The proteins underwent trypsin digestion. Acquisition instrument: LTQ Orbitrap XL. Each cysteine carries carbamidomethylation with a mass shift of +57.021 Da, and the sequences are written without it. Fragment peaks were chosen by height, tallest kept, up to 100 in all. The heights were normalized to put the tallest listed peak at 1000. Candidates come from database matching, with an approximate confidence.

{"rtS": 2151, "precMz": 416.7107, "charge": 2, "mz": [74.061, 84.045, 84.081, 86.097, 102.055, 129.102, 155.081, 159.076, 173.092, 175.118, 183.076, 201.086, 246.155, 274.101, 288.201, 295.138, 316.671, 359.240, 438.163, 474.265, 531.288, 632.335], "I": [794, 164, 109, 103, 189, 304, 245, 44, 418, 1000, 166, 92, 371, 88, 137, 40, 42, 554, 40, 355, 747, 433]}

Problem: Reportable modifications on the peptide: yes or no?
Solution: The answer is no.

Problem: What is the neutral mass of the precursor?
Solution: Result 831.407 Da; calc: (m/z − 1.00728) × 2.

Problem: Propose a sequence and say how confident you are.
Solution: EATGDLAR
P(correct): 99%
Other candidates: none in contention

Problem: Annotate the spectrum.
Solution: 175.118 -> y1; 246.155 -> y2; 359.240 -> y3; 474.265 -> y4; 531.288 -> y5; 632.335 -> y6; 316.671 -> y6 2+; 201.086 -> b2; 183.076 -> b2-H2O; 102.055 -> a1; 173.092 -> a2; 159.076 -> internal TG; 274.101 -> internal TGD; 74.061 -> imm. T; 84.045 -> imm. E-H2O; 86.097 -> imm. L/I

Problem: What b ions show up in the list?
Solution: b2.

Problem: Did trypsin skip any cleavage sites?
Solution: No missed cleavages.

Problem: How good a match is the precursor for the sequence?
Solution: m/z calculated: 416.7116. Resulting error: -2.2 ppm.